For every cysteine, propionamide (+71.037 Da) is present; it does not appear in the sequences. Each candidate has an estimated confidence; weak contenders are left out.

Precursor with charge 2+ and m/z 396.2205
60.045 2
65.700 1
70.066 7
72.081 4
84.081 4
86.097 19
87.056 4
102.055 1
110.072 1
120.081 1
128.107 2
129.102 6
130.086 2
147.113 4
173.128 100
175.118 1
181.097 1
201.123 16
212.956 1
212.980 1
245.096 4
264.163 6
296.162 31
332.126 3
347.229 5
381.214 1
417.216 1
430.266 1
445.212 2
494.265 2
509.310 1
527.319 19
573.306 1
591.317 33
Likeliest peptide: SLPM[+15.9949]SLK
Posterior probability: 0.90
Not ruled out: none found
PTMs: oxidation on M4
Chemical formula: C34H62N8O11S
Error: +0.7 ppm
Intensity explained: 93%
Cleavages seen: 4 of 6
Precursor neutral mass: 790.426 Da
Fragment assignments: y1 147.11, y3 347.23, y4 494.27, y5 591.32, y5^2 296.16, b2 201.12, b4 445.21, y1-H2O 129.10, y1-NH3 130.09, y4-CH4SO 430.27, y5-CH4SO 527.32, y5-H2O 573.31, y5-CH4SO^2 264.16, b4-CH4SO 381.21, a1 60.05, a2 173.13, a4 417.22, PM[+15.9949] internal 245.10, PM[+15.9949]S internal 332.13, immonium P 70.07, immonium K-NH3 84.08, immonium L/I 86.10

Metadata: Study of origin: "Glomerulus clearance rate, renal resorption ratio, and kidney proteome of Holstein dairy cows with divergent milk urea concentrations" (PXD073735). Source species: Bos taurus. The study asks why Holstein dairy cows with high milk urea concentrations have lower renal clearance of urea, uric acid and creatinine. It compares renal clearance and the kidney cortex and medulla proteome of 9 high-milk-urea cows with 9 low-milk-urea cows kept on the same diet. Experimental condition: strain: German Holstein; material: kidney cortex and medulla; medium: total mixed ration, 15% crude protein. For digestion, trypsin was used. For these measurements the instrument was Q Exactive HF.